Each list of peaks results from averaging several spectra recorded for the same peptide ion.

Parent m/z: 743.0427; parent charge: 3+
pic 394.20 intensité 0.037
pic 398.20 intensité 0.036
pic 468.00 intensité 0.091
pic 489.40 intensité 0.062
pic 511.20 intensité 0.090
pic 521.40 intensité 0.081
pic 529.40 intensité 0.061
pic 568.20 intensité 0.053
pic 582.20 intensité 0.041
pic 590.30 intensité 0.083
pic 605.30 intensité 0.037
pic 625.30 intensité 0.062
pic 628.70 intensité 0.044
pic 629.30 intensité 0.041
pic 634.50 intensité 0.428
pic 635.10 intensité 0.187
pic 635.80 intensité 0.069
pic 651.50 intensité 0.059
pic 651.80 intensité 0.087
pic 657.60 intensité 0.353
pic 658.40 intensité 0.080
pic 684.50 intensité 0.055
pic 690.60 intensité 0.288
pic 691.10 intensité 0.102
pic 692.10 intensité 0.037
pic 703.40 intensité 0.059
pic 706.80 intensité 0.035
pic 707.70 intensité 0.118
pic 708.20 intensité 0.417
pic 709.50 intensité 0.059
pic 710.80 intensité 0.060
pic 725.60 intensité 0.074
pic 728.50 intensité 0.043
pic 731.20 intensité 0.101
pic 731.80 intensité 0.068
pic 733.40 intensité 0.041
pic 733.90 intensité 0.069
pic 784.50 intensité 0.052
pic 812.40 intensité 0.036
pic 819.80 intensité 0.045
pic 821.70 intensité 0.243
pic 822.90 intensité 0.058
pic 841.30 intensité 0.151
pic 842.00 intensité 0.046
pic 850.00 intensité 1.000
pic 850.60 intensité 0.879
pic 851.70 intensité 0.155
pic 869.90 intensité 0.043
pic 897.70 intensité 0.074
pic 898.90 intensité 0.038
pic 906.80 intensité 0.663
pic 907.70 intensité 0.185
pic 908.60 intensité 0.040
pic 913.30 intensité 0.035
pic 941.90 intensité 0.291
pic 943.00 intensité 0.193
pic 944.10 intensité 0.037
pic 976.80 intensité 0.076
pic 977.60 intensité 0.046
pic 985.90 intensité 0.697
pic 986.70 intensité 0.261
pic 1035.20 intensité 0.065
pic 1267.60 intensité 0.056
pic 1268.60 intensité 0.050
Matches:
1) TGVSALGC[Carbamidomethyl]TLPEKEGHTVSGAR (very high)
PTMs: carbamidomethylation on C8 | Chemical formula: C92H155N29O33S | From protein: 2-methylcitrate synthase (prpC, P31660) | Species: Escherichia coli | Order not shown by the fragments: T1-G2, C8-T9, P11-E12, G15-H16, V18-R22
Ions assigned: {"y5": 489.40, "y6": 590.30, "y8": 784.50, "y9": 913.30, "y10 2+": 521.40, "y12": 1267.60, "y12 2+": 634.50, "y13 2+": 691.10, "y15 2+": 821.70, "y16 2+": 850.00, "y17 2+": 906.80, "y18 2+": 941.90, "y19 2+": 985.90, "y20 2+": 1035.20, "b17 2+": 869.90, "b5-H2O": 398.20, "b6-H2O": 511.20, "y19 3+ or b13 2+": 657.60, "y12 iso1": 1268.60}

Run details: The biological source of the sample is Escherichia coli. Fragmentation was carried out by CID. Fragment m/z values are accurate only to about 0.5.